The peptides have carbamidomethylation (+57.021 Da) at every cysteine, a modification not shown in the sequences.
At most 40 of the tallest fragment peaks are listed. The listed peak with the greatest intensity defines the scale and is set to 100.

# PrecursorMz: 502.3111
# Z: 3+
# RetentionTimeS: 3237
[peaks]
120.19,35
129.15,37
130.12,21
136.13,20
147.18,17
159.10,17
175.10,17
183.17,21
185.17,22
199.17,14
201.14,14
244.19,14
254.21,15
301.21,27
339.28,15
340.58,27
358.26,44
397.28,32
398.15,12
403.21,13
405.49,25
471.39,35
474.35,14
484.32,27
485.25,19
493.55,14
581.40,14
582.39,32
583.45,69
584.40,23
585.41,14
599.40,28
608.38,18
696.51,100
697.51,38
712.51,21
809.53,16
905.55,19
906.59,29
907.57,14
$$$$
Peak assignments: 129.15 y1-H2O+; 147.18 y1+; 185.17 b3++ or a2+; 301.21 y3+; 358.26 y4+; 397.28 b7++; 405.49 y8++; 471.39 y5+; 581.40 y6-H2O+; 582.39 y6-NH3+; 583.45 b5+; 584.40 b5+ isotope; 599.40 y6+; 696.51 b6+; 697.51 b6+ isotope; 712.51 y7+; 809.53 y8+; 905.55 y9-NH3+; 906.59 b8+; 907.57 b8+ isotope
Rank 1: VLRVDLPLQLGPGK, probability 0.99
PTMs: none
Molecular formula: C69H121N19O18
Calculated mass: 1503.9137 Da
Matched intensity: 64%
Bond coverage: 8 of 13
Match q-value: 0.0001
Protein match: Dolichyl-diphosphooligosaccharide--protein glycosyltransferase subunit 1 (A0A913YBF1)
Protein positions: 110-123
Order taken from the database: V1-D5, P12-G13

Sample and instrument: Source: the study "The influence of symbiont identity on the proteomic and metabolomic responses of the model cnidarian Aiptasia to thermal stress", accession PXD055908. The sample was taken from Exaiptasia diaphana. Sample conditions: material: host tissue fraction (symbionts removed). The enzyme used for digestion was trypsin. Fragmentation was carried out by HCD, with Orbitrap Fusion Lumos as the instrument. Fragments were measured at unit resolution, so match them within 0.5 m/z.